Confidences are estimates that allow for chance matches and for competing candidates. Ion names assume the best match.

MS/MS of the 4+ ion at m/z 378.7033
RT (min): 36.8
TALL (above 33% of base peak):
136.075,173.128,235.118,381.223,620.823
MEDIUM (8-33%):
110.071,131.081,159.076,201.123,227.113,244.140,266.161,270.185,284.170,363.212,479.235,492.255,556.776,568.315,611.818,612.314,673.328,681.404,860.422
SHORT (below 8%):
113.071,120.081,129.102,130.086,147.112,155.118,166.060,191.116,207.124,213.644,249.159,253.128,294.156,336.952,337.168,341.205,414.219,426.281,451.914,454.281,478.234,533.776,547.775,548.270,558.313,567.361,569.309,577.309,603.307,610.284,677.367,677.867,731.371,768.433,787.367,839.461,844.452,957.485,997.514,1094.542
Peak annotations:
147.112: y1
284.170: y2
381.223: y3
191.116: y3(2+)
673.328: y5
337.168: y5(2+)
787.367: y6
997.514: y8
577.309: y9(2+)
620.823: y10(2+)
414.219: y10(3+)
677.367: y11(2+)
451.914: y11(3+)
159.076: b2
363.212: b7(2+)
839.461: b8
129.102: y1-H2O
130.086: y1-NH3
266.161: y2-H2O
492.255: y4-H2O
611.818: y10-H2O(2+)
612.314: y10-NH3(2+)
131.081: a2
173.128: int. SL-CO
201.123: int. SL
207.124: int. PH-CO
235.118: int. PH
244.140: int. SR
110.071: immonium H
136.075: immonium Y
677.867: y11(2+)+i
Proposed peptide: ASLSRPLNYEPHK 0.99
Modified residues: none; Chemical formula: C67H106N20O20; Precursor error: -3.4 ppm; Matched intensity: 71%; Backbone bonds with an ion: 9 of 12; Protein's organism: Homo sapiens; Observed mass: 1510.784 Da

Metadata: The origin of the sample is Homo sapiens. Protease: trypsin. The spectra were recorded with HCD fragmentation.